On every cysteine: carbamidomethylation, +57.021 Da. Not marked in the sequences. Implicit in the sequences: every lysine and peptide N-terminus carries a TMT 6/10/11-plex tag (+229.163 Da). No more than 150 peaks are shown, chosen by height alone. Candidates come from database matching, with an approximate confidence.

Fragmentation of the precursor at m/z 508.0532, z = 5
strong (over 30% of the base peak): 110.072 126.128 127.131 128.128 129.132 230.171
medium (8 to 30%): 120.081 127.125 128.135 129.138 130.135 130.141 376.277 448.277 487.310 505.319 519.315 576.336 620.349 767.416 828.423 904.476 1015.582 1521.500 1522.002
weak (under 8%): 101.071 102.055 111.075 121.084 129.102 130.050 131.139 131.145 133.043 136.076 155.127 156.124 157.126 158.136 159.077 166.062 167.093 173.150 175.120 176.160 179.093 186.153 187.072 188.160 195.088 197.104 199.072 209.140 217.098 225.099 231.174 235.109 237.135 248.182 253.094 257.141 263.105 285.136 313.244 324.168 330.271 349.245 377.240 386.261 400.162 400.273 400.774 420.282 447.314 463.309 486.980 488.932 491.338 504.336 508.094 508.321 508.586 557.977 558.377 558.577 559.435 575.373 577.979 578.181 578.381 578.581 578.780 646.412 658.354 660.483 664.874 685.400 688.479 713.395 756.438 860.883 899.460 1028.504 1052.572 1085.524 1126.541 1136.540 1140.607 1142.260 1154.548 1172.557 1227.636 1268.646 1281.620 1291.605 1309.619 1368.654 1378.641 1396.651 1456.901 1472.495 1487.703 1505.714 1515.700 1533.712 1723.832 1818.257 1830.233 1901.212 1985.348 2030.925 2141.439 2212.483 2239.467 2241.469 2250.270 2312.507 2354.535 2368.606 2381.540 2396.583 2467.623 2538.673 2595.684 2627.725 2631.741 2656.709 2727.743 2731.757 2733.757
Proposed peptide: FAAGHDAEGSHSHVHFDEK [99%]
Modifications: only the fixed ones; Elemental formula: C106[13C]8H164N30[15N]2O34; Calculated mass: 2535.2297 Da; Precursor error: -0.0 ppm; Explained intensity: 74%; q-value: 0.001; Taxon: Homo sapiens; Order taken from the database: none
Fragment matches:
102.055: imm(E)
110.072: imm(H)
111.075: imm(H) isotope
120.081: imm(F)
121.084: imm(F) isotope
126.128: reporter
127.125: reporter
127.131: reporter
128.128: reporter
128.135: reporter
129.132: reporter
129.138: reporter
130.135: reporter
130.141: reporter
131.139: reporter
131.145: reporter
159.077: internal-DA-28
167.093: internal-GH-28
187.072: internal-DA
195.088: internal-GH
197.104: internal-SH-28
209.140: internal-HV-28
225.099: internal-SH
230.171: tag ion
231.174: tag ion isotope
235.109: internal-FD-28
237.135: internal-HV
253.094: internal-HD
257.141: internal-HF-28
263.105: internal-FD
285.136: internal-HF
324.168: internal-SHV
349.245: a1
376.277: y1
377.240: b1
400.162: internal-HFD
420.282: a2
448.277: b2
487.310: y2-18
505.319: y2
519.315: b3
576.336: b4
620.349: y3
685.400: a5
713.395: b5
767.416: y4
828.423: b6
899.460: b7
904.476: y5
1028.504: b8
1085.524: b9
1140.607: y7
1154.548: b10-18
1172.557: b10
1227.636: y8
1281.620: a11
1291.605: b11-18
1309.619: b11
1368.654: a12
1378.641: b12-18
1396.651: b12
1505.714: a13
1515.700: b13-18
1533.712: b13

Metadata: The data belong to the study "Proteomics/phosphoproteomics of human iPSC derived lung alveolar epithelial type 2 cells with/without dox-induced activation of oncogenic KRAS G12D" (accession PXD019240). Sample: Homo sapiens. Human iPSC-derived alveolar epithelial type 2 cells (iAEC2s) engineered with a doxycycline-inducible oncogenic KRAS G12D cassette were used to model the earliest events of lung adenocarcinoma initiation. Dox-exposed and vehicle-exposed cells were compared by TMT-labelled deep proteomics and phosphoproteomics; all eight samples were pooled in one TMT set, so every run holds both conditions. Experimental condition: strain: iPSC line with NKX2-1 GFP and SFTPC tdTomato reporters; material: iPSC-derived alveolar epithelial type 2 cells; genotype: doxycycline-inducible KRAS G12D in AAVS1; extract: whole proteome; tmt mix: doxycycline vs vehicle. Digestion protease: trypsin. Measured on Q Exactive HF-X. Fragment peaks have been charge-reduced to 1+ wherever their charge could be determined.